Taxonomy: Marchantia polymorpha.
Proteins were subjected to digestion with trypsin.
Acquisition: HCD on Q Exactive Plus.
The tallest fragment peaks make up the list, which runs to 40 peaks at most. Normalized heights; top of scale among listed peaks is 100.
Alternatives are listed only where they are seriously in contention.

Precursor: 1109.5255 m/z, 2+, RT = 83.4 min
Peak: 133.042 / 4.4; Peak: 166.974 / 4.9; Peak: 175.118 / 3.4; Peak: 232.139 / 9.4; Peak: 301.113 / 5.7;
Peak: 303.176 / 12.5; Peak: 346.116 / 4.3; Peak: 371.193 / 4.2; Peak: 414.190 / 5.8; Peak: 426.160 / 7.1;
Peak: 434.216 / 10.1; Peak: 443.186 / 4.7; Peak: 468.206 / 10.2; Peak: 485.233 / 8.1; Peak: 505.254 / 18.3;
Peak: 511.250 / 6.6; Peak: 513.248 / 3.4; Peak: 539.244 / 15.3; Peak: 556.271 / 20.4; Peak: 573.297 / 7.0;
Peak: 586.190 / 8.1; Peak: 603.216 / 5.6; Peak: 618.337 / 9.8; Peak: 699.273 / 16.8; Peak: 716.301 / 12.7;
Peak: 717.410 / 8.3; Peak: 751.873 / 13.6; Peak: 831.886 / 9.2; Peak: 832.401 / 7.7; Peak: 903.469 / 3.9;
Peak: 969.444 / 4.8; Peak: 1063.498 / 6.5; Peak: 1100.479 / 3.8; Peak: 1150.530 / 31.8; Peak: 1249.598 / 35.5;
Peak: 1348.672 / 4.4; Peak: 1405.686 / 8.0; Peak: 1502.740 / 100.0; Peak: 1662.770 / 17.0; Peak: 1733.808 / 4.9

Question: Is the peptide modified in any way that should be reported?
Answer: Yes: carbamidomethylation on C7 and carbamidomethylation on C13.

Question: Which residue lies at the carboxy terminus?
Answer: Arginine, symbol R.

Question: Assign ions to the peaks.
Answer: 133.042: imm(C(cam)) | 175.118: y1 | 232.139: y2 | 301.113: int(DNA) | 303.176: y3 | 346.116: int(NAC(cam)) | 371.193: b4 | 434.216: y4 | 468.206: b5-NH3 | 485.233: b5 | 505.254: y5 | 539.244: b6-NH3 | 556.271: b6 | 618.337: y6 | 699.273: b7-NH3 | 716.301: b7 | 717.410: y7 | 751.873: y15++ | 831.886: y16++ | 903.469: y9 | 969.444: b10 | 1063.498: y10 | 1150.530: y11 | 1249.598: y12 | 1348.672: y13 | 1405.686: y14 | 1502.740: y15 | 1662.770: y16 | 1733.808: y17

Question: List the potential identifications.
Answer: AALDNAC(cam)PGVVSC(cam)ADVIAMAGR (99%)